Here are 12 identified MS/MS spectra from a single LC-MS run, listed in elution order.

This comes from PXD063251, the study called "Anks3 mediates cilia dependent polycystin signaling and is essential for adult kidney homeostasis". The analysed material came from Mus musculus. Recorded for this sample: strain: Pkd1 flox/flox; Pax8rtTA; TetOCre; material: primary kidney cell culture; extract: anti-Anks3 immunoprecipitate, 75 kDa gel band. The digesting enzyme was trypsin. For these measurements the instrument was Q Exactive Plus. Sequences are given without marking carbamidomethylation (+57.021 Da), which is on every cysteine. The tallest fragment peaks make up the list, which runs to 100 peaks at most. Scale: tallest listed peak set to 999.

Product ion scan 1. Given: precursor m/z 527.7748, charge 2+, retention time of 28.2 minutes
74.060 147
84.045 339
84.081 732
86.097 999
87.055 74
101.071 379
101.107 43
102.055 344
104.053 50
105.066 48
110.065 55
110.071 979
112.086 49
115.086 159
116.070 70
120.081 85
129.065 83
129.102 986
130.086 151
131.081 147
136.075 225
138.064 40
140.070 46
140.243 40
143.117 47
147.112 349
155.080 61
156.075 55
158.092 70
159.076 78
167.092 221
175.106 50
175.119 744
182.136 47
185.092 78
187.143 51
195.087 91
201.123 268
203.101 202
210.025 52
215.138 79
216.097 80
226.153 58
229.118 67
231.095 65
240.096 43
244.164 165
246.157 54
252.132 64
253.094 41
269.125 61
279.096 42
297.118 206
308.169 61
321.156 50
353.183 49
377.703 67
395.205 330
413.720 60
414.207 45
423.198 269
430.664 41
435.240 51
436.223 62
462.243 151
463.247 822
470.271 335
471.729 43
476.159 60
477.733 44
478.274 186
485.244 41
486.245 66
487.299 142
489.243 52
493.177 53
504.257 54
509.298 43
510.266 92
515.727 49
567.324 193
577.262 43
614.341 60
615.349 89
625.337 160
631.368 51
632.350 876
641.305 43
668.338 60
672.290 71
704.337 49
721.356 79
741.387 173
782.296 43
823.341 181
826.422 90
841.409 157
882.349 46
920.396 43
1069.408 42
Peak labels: Imm-L/I = 86.097, y1-H2O = 129.102, Imm-H = 110.071, y6 = 632.350, Imm-K-NH3 = 84.081, y1 = 147.112, a4 = 395.205, b4 = 423.198, a2 = 201.123, y4 = 478.274, y1-NH3 = 130.086, y8 = 826.422, b2 = 229.118, int(PGPPH) = 486.245, int(PGP) = 252.132, y6-NH3^2 = 308.169, y8^2 = 413.720, Imm-K = 101.107
Sequence: DLGHPGPPHK
Reliability: probable
Lower-ranked matches: none
Theoretical neutral mass: 1053.5356 Da | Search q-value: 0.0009 | Source protein: Mediator of RNA polymerase II transcription subunit 26 (Med26, Q7TN02)

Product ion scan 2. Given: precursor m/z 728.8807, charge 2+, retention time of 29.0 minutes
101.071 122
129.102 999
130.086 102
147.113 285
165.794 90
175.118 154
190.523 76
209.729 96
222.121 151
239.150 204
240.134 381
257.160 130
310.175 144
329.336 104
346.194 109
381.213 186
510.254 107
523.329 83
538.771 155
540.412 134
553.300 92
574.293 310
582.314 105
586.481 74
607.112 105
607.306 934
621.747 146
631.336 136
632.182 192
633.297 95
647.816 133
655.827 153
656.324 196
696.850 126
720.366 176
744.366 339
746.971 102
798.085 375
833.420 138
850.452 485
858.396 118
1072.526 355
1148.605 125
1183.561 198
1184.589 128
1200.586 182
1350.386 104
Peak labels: y1-H2O = 129.102, y5 = 607.306, b7 = 850.452, b2-NH3 = 240.134, y9 = 1072.526, y6 = 744.366, b10^2 = 574.293, y1 = 147.113, b2-H2O = 239.150, y10-NH3 = 1183.561, y11-NH3^2 = 656.324, y3 = 381.213, y10 = 1200.586, p-NH3^2 = 720.366, b9^2 = 538.771, b11^2 = 655.827, y2 = 310.175, b7-NH3 = 833.420, b2 = 257.160, Imm-Q = 101.071, y7 = 858.396, y4 = 510.254, y1-NH3 = 130.086
Sequence: KQQTLNHPEAYK
Reliability: confident
Lower-ranked matches: none
Theoretical neutral mass: 1455.7470 Da | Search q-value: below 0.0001

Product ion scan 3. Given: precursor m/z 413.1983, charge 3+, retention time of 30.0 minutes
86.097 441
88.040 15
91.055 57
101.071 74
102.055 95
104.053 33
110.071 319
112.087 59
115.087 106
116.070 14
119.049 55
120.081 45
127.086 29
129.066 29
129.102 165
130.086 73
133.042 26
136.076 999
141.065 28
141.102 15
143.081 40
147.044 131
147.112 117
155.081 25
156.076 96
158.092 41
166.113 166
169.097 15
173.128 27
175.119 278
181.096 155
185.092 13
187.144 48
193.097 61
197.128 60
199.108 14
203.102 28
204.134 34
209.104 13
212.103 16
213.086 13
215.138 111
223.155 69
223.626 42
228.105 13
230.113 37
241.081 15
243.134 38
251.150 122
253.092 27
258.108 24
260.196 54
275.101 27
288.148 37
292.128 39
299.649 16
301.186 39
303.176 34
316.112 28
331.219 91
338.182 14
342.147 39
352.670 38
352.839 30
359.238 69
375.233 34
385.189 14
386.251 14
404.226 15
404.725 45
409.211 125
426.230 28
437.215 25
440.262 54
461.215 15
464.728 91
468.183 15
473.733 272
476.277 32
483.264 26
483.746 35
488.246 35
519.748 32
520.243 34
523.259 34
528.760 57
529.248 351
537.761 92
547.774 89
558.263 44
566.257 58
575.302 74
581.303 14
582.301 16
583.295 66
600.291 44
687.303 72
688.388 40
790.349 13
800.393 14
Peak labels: Imm-Y = 136.076, Imm-L/I = 86.097, y8-NH3^2 = 529.248, y1 = 175.119, y7^2 = 473.733, y2^2 = 166.113, y6^2 = 409.211, int(EI-CO) = 215.138, Imm-E = 102.055, y8^2 = 537.761, y2 = 331.219, y7-H2O^2 = 464.728, Imm-Q = 101.071, y5-NH3 = 687.303, Imm-R-NH3 = 112.087, y8-H2O^2 = 528.760, y4-NH3 = 558.263, y3^2 = 223.626, y1-NH3 = 158.092, b2 = 292.128, int(EI) = 243.134, y5^2 = 352.670, int(QE-CO) = 230.113, y4^2 = 288.148, b2-NH3 = 275.101, int(QE) = 258.108, Imm-D = 88.040, y6-NH3 = 800.393
Sequence: YQEIEEDRR
Reliability: confident
Lower-ranked matches: none
Theoretical neutral mass: 1236.5735 Da | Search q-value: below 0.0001 | Source protein: Coiled-coil domain-containing protein 9B (Ccdc9b, A3KGF9)

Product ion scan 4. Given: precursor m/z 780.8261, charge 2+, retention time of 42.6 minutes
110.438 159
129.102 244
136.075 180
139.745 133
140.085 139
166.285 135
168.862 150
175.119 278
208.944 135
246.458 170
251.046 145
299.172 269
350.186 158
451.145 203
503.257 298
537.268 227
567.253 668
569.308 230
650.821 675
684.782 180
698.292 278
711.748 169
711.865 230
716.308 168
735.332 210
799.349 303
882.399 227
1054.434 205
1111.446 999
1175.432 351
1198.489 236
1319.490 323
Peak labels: y11-CH4SO = 1111.446, y5 = 567.253, y11 = 1175.432, y13 = 1319.490, y7 = 799.349, y5-CH4SO = 503.257, y6 = 698.292, y1 = 175.119, b4 = 299.172
Sequence: AGLGSGGDM[Oxidation]TMSM[Oxidation]TGR
Reliability: probable
Lower-ranked matches: none
Theoretical neutral mass: 1559.6378 Da | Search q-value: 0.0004 | Source protein: Coiled-coil domain-containing protein 9 (Ccdc9, Q8VC31)

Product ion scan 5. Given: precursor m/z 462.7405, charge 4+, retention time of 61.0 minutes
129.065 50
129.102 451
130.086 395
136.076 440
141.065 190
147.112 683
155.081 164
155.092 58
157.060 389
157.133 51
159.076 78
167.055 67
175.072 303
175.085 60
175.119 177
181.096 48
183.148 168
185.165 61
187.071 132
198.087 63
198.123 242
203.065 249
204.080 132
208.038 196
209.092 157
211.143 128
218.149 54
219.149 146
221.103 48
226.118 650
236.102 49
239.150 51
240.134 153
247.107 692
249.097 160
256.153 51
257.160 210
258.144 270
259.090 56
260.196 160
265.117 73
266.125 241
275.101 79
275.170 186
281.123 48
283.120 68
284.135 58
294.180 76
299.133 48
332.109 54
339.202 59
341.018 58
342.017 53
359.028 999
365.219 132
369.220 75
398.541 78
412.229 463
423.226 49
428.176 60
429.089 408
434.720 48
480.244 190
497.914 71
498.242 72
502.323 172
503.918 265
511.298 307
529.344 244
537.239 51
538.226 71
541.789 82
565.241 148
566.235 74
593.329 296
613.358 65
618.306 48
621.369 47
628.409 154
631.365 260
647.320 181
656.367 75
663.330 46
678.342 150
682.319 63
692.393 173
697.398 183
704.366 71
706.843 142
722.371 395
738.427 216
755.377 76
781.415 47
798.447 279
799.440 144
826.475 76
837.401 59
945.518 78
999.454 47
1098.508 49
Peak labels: y1 = 147.112, y3 = 412.229, y1-H2O = 129.102, y1-NH3 = 130.086, y4 = 511.298, y7 = 798.447, y2-NH3 = 258.144, y13^3 = 503.918, y2-H2O = 257.160, y2 = 275.170, y6 = 697.398, a2 = 183.148, y12^2 = 706.843, b2 = 211.143, y9^2 = 541.789, y8 = 945.518, y13^2 = 755.377, int(QPSD) = 428.176, b3 = 339.202, y4^2 = 256.153, y7-NH3 = 781.415, y11^2 = 663.330
Sequence: LPQPSDQHFTSVVHQK
Reliability: confident
Lower-ranked matches: none
Theoretical neutral mass: 1846.9326 Da | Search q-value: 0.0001 | Source protein: Unconventional myosin-VI (Myo6, Q64331)

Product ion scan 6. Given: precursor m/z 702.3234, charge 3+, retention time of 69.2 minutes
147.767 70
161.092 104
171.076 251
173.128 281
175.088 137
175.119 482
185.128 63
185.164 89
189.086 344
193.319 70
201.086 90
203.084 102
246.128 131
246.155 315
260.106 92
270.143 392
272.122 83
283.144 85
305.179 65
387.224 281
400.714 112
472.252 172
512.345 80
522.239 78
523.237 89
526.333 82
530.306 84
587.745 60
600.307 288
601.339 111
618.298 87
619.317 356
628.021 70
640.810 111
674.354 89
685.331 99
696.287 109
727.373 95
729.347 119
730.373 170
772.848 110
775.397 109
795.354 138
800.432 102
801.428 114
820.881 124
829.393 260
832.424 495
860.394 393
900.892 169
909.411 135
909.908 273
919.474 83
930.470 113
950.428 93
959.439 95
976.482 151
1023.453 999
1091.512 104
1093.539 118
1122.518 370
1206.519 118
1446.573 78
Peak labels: y8 = 1023.453, y1 = 175.119, y7 = 860.394, b3-H2O = 270.143, y9 = 1122.518, b2 = 189.086, y2 = 246.155, y5 = 600.307, y15^2 M+1 = 909.908, y14^2 = 829.393, b2-H2O = 171.076, y4 = 472.252, y15-NH3^2 = 900.892, y15^2 = 909.411, y14-NH3^2 = 820.881, y6 = 729.347, y13^2 = 772.848, a2 = 161.092, y16-NH3^2 = 950.428, int(VC) = 260.106, int(EA) = 201.086
Sequence: STVCINGNHVYMEQPEAR
Reliability: confident
Lower-ranked matches: none
Theoretical neutral mass: 2103.9466 Da | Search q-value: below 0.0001 | Source protein: Rab11 family-interacting protein 1 (Rab11fip1, Q9D620)

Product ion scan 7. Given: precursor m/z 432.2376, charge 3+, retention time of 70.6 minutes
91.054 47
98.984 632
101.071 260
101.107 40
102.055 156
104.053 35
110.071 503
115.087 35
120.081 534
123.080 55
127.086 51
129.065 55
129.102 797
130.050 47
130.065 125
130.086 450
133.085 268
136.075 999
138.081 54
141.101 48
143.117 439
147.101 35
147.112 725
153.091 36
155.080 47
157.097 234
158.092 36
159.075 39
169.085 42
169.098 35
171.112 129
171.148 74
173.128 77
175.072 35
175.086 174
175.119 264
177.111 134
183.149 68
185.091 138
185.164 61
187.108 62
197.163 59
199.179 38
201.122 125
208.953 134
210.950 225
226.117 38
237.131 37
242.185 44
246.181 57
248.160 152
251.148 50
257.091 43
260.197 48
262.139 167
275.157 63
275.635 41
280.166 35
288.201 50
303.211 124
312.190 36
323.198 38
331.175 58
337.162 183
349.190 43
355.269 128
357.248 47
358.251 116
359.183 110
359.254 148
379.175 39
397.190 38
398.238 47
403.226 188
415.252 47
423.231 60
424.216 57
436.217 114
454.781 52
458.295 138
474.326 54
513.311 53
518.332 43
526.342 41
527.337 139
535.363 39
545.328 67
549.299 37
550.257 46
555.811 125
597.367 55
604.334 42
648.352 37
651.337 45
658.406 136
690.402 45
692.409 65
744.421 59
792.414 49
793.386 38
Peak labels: y1-H2O = 129.102, y1 = 147.112, Imm-H = 110.071, y1-NH3 = 130.086, a2 = 157.097, y11^3 = 403.226, y2 = 248.160, b2 = 185.091, y4 = 458.295, y6 = 658.406, y10^2 = 555.811, y5 = 545.328, y8^2 = 454.781, y7^2 = 398.238, int(PSDLH) = 550.257, y11^2 = 604.334, Imm-K = 101.107, int(PLT) = 312.190
Sequence: SPSDLHISPLTK
Reliability: confident
Lower-ranked matches: none
Theoretical neutral mass: 1293.6929 Da | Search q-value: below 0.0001 | Source protein: Protein Wiz (Wiz, O88286)

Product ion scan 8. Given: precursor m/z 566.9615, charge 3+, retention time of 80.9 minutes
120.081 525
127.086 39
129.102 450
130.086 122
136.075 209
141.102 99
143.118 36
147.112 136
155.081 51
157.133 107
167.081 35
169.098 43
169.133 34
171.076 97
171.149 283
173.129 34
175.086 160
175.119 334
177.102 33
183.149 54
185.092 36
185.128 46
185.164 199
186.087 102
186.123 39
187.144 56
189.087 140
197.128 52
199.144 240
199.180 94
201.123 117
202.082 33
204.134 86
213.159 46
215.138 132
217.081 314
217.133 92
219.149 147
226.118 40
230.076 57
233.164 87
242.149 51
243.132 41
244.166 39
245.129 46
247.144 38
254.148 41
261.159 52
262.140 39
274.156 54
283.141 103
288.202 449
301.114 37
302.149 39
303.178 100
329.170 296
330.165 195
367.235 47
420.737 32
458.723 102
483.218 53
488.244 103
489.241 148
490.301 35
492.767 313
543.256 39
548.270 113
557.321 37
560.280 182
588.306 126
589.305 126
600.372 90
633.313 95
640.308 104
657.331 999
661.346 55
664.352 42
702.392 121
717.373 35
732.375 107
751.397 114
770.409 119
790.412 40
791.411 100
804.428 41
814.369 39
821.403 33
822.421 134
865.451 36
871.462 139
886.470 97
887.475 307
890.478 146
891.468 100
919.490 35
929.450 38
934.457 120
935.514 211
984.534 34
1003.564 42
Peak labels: y6 = 657.331, y1 = 175.119, b2 = 217.081, y6^2 = 329.170, b3 = 330.165, y5 = 560.280, y4 = 489.241, a2 = 189.087, y8 = 871.462, y7 = 770.409, y6-NH3 = 640.308, y2 = 303.178, int(PAGEQ) = 483.218, int(PAG) = 226.118, y5-NH3 = 543.256
Sequence: SELVANNVTLPAGEQR via the M+1 peak
Reliability: probable
Lower-ranked matches: none
Theoretical neutral mass: 1696.8744 Da

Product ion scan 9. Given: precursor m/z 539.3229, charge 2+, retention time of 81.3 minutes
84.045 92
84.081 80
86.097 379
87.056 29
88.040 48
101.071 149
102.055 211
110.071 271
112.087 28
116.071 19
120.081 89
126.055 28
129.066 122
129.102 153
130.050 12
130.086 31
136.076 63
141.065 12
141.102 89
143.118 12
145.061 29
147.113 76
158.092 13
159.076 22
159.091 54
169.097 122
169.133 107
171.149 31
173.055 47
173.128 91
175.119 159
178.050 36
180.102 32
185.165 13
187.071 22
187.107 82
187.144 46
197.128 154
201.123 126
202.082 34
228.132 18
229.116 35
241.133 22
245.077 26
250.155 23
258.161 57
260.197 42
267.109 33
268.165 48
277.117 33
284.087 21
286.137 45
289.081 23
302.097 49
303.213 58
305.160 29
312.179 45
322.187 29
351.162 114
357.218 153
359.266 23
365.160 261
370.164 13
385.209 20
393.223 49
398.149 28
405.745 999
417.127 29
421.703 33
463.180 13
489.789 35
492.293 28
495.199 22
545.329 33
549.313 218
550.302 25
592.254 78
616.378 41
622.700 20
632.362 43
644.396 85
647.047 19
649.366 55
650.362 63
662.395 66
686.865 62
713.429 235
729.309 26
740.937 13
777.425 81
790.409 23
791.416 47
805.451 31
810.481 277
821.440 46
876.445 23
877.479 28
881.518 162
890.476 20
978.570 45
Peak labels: y7^2 = 405.745, Imm-L/I = 86.097, y7 = 810.481, y6 = 713.429, y8 = 881.518, y1 = 175.119, b2 = 197.128, y6^2 = 357.218, Imm-Q = 101.071, int(SL) = 201.123, int(PA) = 169.097, a2 = 169.133, Imm-Q-NH3 = 84.045, int(SL-CO) = 173.128, int(PA-CO) = 141.102, b3 = 268.165, y9 = 978.570, y5 = 616.378, y9^2 = 489.789, Imm-R-NH3 = 112.087, b3-H2O = 250.155, y1-NH3 = 158.092
Sequence: VPAPPSLLQR
Reliability: confident
Lower-ranked matches: none
Theoretical neutral mass: 1076.6342 Da | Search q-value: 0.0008 | Source protein: Zinc finger protein GLIS3 (Glis3, Q6XP49)

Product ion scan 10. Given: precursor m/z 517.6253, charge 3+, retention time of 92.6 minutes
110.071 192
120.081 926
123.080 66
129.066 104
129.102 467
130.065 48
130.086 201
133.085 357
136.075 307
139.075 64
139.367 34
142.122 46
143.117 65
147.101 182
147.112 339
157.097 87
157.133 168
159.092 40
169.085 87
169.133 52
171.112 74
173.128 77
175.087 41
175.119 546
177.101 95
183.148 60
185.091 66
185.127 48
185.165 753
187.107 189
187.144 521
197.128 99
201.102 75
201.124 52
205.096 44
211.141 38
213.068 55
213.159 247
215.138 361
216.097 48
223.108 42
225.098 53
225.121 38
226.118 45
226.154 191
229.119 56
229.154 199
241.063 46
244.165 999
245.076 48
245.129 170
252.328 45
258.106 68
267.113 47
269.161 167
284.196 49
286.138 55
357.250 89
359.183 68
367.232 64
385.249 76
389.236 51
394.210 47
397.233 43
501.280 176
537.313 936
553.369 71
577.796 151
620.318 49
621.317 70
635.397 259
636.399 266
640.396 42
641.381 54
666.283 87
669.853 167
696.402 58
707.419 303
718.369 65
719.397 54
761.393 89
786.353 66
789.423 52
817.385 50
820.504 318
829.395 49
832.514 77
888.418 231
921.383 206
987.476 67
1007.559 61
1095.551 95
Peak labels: y2 = 244.165, a2 = 185.165, y1-H2O = 129.102, y1 = 147.112, b2 = 213.159, y1-NH3 = 130.086, Imm-H = 110.071, y2-H2O = 226.154, y12^2 = 669.853, y10^2 = 577.796, b10 = 1095.551, y3 = 357.250, y5 = 553.369, y9 = 1007.559, y13^2 = 719.397, y7^2 = 389.236, b3 = 284.196, y6 = 640.396
Sequence: IVALM[Oxidation]ETHSPVLPK
Reliability: confident
Lower-ranked matches: none
Theoretical neutral mass: 1549.8538 Da | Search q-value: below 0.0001 | Source protein: Ankyrin repeat and SAM domain-containing protein 3 (Anks3, Q9CZK6)

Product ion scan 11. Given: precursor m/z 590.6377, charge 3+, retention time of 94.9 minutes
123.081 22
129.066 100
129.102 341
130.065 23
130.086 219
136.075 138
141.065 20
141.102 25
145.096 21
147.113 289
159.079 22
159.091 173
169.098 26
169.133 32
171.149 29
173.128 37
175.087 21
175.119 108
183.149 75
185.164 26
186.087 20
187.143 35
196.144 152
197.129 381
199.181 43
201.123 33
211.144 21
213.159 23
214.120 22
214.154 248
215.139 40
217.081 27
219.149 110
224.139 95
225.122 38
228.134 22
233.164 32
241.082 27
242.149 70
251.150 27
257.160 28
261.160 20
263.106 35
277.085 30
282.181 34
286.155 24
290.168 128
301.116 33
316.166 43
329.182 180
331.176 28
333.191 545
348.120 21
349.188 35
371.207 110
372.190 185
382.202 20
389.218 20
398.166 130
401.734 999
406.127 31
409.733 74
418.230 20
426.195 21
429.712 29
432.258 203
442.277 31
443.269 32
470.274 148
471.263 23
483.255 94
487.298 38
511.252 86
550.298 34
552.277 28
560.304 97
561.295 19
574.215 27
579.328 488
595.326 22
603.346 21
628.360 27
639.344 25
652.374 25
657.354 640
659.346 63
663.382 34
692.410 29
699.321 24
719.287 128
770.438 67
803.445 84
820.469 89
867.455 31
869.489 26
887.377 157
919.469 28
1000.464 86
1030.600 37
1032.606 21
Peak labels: y6 = 657.354, y1-H2O = 129.102, y1 = 147.113, y1-NH3 = 130.086, y6^2 = 329.182, b8 = 887.377, int(PGEN) = 398.166, b6 = 719.287, y5 = 560.304, b9 = 1000.464, int(PGENI) = 511.252, y7 = 770.438, int(PAL) = 282.181, int(GEN) = 301.116, int(EM[Oxidation]E) = 406.127, y6-H2O = 639.344, int(AEM[Oxidation]) = 348.120
Sequence: LAEM[Oxidation]EEPALLPGENIK
Reliability: probable
Lower-ranked matches: none
Theoretical neutral mass: 1768.8917 Da | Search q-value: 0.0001 | Source protein: Phosphatidylinositol-3,5-bisphosphate 3-phosphatase MTMR2 (Mtmr2, Q9Z2D1)

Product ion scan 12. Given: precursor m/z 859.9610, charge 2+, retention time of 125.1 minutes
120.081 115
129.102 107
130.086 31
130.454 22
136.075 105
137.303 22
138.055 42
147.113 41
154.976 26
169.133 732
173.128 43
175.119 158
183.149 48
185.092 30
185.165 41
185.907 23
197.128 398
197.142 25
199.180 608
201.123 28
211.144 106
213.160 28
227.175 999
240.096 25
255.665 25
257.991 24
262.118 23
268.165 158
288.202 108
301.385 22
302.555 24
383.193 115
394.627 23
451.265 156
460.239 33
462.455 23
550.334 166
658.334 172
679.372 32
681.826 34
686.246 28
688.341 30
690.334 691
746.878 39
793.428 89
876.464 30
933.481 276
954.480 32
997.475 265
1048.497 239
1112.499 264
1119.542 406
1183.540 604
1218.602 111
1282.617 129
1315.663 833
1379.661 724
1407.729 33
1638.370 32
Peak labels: b2 = 227.175, y12-CH4SO = 1315.663, int(PV-CO) = 169.133, y12 = 1379.661, y12^2 = 690.334, a2 = 199.180, y10 = 1183.540, y10-CH4SO = 1119.542, int(PV) = 197.128, y8-CH4SO = 933.481, y8 = 997.475, y9 = 1112.499, y9-CH4SO = 1048.497, y12-CH4SO^2 = 658.334, y4 = 550.334, y1 = 175.119, int(PVA) = 268.165, y3 = 451.265, y11 = 1282.617, int(PVAD) = 383.193, y11-CH4SO = 1218.602, y2 = 288.202, int(IP) = 211.144, Imm-Y = 136.075, int(IP-CO) = 183.149, y13^2 = 746.878, y12-NH3^2 = 681.826, y5 = 679.372
Sequence: LLIPVADGM[Oxidation]NEVYLR
Reliability: confident
Lower-ranked matches: none
Theoretical neutral mass: 1717.9073 Da | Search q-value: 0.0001 | Source protein: Fermitin family homolog 1 (Fermt1, P59113)